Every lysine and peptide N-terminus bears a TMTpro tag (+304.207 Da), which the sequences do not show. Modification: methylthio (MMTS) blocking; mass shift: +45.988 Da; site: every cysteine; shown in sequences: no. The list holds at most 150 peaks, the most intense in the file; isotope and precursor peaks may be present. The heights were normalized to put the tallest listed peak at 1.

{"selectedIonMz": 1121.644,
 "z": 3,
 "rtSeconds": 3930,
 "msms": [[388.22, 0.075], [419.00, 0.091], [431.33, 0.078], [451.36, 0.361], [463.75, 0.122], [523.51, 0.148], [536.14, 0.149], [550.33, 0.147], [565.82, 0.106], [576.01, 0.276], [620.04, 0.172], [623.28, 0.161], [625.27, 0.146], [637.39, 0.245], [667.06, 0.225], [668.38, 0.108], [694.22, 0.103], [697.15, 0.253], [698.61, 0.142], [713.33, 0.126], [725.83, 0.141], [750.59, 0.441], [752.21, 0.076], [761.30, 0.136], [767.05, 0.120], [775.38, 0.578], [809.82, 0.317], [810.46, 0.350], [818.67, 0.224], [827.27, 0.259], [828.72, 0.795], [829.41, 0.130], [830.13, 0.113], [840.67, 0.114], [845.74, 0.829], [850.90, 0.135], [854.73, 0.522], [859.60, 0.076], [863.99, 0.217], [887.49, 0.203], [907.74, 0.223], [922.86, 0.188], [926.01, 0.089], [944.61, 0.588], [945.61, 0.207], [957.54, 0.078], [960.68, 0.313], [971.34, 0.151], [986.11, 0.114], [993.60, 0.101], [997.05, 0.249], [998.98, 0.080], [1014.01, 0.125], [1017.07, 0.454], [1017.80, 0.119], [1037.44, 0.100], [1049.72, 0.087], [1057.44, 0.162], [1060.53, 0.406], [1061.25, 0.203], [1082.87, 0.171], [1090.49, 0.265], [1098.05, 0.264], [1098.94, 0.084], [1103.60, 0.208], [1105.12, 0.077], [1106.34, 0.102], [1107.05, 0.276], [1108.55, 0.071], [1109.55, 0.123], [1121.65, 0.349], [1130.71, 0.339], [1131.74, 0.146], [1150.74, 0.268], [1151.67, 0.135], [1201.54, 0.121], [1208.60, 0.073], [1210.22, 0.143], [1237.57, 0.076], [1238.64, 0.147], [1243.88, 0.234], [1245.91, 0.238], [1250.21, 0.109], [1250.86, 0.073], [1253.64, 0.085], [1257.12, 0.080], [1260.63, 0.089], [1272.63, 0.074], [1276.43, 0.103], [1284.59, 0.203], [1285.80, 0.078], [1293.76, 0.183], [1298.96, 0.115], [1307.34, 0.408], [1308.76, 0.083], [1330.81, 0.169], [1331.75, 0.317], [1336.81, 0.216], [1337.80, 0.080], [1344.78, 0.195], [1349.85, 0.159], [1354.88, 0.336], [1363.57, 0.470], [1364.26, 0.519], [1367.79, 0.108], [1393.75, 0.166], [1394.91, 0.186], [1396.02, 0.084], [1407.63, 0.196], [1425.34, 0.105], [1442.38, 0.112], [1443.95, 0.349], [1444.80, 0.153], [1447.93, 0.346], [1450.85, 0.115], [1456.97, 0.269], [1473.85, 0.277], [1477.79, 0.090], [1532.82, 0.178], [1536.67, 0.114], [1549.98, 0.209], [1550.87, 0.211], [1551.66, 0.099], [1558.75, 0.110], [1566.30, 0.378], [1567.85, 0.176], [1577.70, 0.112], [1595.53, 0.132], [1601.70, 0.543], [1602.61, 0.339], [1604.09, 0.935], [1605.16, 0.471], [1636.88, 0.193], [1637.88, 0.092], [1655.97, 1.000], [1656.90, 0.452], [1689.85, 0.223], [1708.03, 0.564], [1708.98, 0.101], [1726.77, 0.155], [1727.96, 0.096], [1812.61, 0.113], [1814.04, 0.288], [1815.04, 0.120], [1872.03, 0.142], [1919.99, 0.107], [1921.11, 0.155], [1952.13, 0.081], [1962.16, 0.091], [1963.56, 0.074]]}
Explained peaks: 451.36: y1 +K; 550.33: y2 +V; 637.39: y3 +S; 750.59: y4 +L; 887.49: y5 +H; 944.61: y6 +G; 1130.71: y8 +GE; 565.82: y8(2+); 1243.88: y9 +L; 1330.81: y10 +S; 1443.95: y11 +I; 1655.97: y13 +PD; 828.72: y13(2+); 863.99: y14(2+) +A; 1814.04: y15 +S; 1014.01: y18(2+) +GGV; 1107.05: y20(2+) +VS; 1257.12: y24(2+); 1150.74: b6; 576.01: b6(2+); 1336.81: b8 +VS; 1450.85: b10 +GG; 1549.98: b11 +V; 775.38: b11(2+); 1708.03: b13 +SA; 854.73: b13(2+); 960.68: b15(2+) +PD; 1017.07: b16(2+) +I; 1060.53: b17(2+) +S; 1210.22: b20(2+) +LGE; 1238.64: b21(2+) +G; 1307.34: b22(2+) +H; 1363.57: b23(2+) +L; 1456.97: b25(2+) +SV; 845.74: b13-18(2+); 1354.88: b23-18(2+); 1447.93: b25-18(2+); 907.74: b3 or y15(2+); 945.61: y6 isotope; 1131.74: y8 isotope; 1151.67: b6 isotope; 1337.80: b8 isotope; 1444.80: y11 isotope; 1550.87: b11 isotope; 1656.90: y13 isotope; 1708.98: b13 isotope; 1815.04: y15 isotope
Interpretation: IKGGADVSGGVSAPDISLGEGHLSVK, 99%
Chemical formula: C129[13C]21H251N33[15N]6O46 | Theoretical neutral mass: 3361.9027 Da | Intensity explained: 46% | Observed mass: 3361.910 Da | Order taken from the database: I1-K2, G3-D6, V7-S8, P14-D15, G19-E20

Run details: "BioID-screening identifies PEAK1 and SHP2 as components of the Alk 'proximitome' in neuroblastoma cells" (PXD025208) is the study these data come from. Biological source: Homo sapiens. The sample: strain: neuroblastoma cell line expressing inducible ALK-BirA*; material: cells; extract: streptavidin pull-down of biotinylated proteins. Peptides were produced with trypsin as the protease. Instrument: Orbitrap Fusion Lumos, CID. Fragment m/z values are accurate only to about 0.5.